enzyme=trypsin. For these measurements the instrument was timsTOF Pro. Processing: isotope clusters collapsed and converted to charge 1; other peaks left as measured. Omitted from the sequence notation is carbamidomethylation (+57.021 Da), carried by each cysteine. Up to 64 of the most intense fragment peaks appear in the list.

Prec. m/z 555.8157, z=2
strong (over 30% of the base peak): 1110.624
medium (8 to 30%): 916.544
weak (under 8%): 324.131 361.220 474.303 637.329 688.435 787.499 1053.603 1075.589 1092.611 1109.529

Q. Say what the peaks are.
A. 1110.624 = precursor; 916.544 = y7; 787.499 = y6; 688.435 = y5; 1053.603 = y8; 324.131 = b3; 637.329 = b5; 474.303 = y4; 361.220 = y3

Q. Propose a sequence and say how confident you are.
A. GHEVK[+86.0368]LVSR
Reliability: 90%

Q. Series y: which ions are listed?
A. y3, y4, y5, y6, y7 and y8.

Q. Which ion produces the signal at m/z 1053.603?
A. For m/z 1053.603, the assignment is y8: the last 8 residues (HEVKLVSR), charge 1+.

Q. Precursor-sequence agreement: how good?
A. With a calculated m/z of 555.8169, the error comes to -2.2 ppm.

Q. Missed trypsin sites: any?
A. Missed sites: 0.